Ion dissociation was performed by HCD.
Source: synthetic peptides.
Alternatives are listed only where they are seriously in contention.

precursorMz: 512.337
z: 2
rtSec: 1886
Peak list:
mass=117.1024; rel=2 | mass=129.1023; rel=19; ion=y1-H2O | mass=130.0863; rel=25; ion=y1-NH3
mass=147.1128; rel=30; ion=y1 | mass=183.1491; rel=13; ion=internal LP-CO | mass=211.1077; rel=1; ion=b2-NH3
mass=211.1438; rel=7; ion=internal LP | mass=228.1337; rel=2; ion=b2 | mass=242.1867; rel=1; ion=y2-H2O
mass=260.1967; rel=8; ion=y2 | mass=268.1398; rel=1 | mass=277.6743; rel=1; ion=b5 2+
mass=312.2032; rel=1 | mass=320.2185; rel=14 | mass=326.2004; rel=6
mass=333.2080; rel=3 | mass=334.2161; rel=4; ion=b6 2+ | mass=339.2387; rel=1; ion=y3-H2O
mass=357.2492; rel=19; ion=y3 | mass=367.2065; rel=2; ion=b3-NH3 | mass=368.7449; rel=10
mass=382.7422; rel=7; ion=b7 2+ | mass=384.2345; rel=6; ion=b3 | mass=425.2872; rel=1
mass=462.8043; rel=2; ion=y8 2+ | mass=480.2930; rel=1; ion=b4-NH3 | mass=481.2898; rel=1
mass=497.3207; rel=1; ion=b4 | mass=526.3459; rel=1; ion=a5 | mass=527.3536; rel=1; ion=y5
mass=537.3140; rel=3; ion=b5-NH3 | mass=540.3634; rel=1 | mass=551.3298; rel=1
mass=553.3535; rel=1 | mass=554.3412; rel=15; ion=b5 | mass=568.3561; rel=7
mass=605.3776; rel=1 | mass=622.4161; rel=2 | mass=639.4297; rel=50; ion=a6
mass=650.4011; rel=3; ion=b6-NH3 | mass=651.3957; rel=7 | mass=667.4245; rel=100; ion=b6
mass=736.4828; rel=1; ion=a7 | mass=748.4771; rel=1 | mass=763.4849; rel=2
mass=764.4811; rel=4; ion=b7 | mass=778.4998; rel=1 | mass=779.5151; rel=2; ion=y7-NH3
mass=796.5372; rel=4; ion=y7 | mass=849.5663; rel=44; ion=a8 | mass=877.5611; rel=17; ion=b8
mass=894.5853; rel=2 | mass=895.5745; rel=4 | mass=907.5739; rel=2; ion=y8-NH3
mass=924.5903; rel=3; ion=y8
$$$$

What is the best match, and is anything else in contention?
VQRLGLPLK
Match confidence: very strong, 99%

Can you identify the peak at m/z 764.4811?
m/z 764.4811 represents b7, namely the first 7 residues (VQRLGLP), charge 1+.

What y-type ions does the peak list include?
y1, y2, y3, y5, y7 and y8.